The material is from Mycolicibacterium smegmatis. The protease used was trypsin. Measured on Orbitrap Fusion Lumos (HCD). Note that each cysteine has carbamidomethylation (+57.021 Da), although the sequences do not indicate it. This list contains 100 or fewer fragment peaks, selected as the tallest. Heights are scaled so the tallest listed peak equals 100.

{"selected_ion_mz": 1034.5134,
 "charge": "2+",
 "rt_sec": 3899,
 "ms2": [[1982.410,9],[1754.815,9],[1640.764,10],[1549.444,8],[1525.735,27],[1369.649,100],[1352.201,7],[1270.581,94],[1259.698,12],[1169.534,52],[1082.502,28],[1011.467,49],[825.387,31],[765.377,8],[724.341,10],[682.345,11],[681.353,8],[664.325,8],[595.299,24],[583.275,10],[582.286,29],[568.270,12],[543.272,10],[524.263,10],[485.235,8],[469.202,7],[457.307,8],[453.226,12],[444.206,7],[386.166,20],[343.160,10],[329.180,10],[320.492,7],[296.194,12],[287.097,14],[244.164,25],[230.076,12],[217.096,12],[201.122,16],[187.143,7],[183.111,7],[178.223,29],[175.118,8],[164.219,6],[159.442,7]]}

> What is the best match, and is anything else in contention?
#1 VTINDGVVTSAWTEAAMFR (99%)

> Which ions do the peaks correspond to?
175.118 y1
183.111 b2-H2O
201.122 b2
230.076 internal ND
287.097 internal NDG
296.194 b3-H2O
329.180 internal TIN
343.160 internal IND
386.166 internal NDGV
444.206 internal TIND
453.226 y3
524.263 y4
543.272 b5
582.286 b6-H2O
595.299 y5
681.353 b7-H2O
724.341 y6
825.387 y7
1011.467 y8
1082.502 y9
1169.534 y10
1270.581 y11
1369.649 y12
1525.735 y14
1640.764 y15
1754.815 y16

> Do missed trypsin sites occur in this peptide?
No missed cleavages.

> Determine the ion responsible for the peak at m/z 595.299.
Peak at m/z 595.299, assigned y5: the last 5 residues (AAMFR), charge 1+.

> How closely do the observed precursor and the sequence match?
Compared with the calculated m/z (1034.5120), the error amounts to +1.3 ppm.

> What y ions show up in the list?
y1, y3, y4, y5, y6, y7, y8, y9, y10, y11, y12, y14, y15 and y16.